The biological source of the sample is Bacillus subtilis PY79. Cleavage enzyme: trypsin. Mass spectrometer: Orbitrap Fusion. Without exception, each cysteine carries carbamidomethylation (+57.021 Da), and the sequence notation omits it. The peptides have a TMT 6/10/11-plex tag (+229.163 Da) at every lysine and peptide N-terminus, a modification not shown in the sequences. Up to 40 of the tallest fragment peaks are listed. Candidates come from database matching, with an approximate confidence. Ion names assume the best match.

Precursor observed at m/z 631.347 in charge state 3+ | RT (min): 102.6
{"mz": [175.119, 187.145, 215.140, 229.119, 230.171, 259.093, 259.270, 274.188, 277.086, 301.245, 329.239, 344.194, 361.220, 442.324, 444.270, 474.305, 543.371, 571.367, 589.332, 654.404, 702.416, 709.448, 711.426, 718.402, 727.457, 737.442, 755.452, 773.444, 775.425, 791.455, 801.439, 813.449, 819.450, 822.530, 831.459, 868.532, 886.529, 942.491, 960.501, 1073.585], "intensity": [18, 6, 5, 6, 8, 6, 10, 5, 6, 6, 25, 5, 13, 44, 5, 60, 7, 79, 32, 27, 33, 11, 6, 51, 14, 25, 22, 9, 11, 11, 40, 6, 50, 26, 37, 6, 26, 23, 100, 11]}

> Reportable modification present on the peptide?
Yes. What should be reported: oxidation on M4.

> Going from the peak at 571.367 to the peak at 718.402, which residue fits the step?
The spacing of 147.035 matches methionine (M) with oxidation, whose residue mass is 147.035.

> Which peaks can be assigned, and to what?
- 175.119: y1 +R
- 274.188: y2 +V
- 361.220: y3 +S
- 474.305: y4 +L
- 589.332: y5 +D
- 702.416: y6 +L
- 831.459: y7 +E
- 960.501: y8 +E
- 1073.585: y9 +I
- 329.239: b1 +V
- 442.324: b2 +L
- 571.367: b3 +E
- 718.402: b4 +M[Oxidation]
- 819.450: b5 +T
- 344.194: y3-NH3
- 813.449: y7-H2O
- 942.491: y8-H2O
- 654.404: b4-CH4SO
- 755.452: b5-CH4SO
- 801.439: b5-H2O
- 868.532: b6-CH4SO
- 301.245: a1
- 543.371: a3
- 791.455: a5
- 187.145: TI-CO internal
- 215.140: TI internal
- 229.119: LD internal
- 259.093: EE internal
- 277.086: EM[Oxidation] internal
- 230.171: tag ion

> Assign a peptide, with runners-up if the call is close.
VLEM[Oxidation]TIEELDLSVR - 99%

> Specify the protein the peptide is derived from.
DNA-directed RNA polymerase subunit alpha (rpoA, P20429), residues 248 to 261.